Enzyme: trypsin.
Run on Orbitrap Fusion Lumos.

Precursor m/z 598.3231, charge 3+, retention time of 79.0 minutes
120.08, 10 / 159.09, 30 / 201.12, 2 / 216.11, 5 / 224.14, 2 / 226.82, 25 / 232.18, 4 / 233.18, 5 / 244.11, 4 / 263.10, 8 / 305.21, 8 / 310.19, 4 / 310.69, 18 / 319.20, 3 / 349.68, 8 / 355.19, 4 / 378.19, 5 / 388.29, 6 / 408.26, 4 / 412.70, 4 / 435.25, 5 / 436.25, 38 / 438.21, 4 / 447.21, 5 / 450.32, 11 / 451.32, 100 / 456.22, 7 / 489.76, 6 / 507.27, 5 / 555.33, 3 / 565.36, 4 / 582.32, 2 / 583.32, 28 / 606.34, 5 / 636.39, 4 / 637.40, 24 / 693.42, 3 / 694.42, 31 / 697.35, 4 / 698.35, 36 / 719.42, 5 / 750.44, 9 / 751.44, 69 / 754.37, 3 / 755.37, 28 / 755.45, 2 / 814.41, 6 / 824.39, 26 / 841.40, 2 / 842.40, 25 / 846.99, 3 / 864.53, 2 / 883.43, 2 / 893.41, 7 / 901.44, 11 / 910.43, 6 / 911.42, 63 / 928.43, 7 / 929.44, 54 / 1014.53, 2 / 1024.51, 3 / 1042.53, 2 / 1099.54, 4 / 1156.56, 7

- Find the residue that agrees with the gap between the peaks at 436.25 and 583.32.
  The separation is 147.07, consistent with phenylalanine (F) at residue mass 147.07.

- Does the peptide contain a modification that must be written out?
  Yes: a TMTpro tag on the N-terminus and a TMTpro tag on K11.

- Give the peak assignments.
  {"y1+ +K(+304.21)": 451.32, "y2+ +W": 637.40, "y2++": 319.20, "y3+ +G": 694.42, "y4+ +G": 751.44, "y5+ +I": 864.53, "b1+ +(+304.21)-M": 436.25, "b2+ +F": 583.32, "b3+ +D": 698.35, "b4+ +G": 755.37, "b5+ +S": 842.40, "b6+ +S": 929.44, "b7+ +I": 1042.53, "b8+ +G": 1099.54, "b9+ +G": 1156.56, "y2-NH3++": 310.69, "b5-H2O+": 824.39, "b6-H2O+": 911.42, "b7-H2O+": 1024.51, "a1+": 408.26, "a2+": 555.33, "a5+": 814.41, "a6+": 901.44, "a7+": 1014.53, "int SI": 201.12, "int GW-CO": 216.11, "int GW": 244.11, "int FD": 263.10, "Imm-F": 120.08, "Imm-W": 159.09, "whole tag": 305.21}

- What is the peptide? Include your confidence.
  (+304.21)-MFDGSSIGGWK(+304.21) [almost certain]

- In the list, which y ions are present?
  y1, y2, y3, y4 and y5.

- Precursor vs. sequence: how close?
  The m/z should be 598.3231 in theory, so the error is 0.0 ppm.

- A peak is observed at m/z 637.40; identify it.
  The ion y2+ gives the peak at m/z 637.40; it corresponds to the last 2 residues (WK), charge 1+.

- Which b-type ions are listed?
  b1, b2, b3, b4, b5, b6, b7, b8 and b9.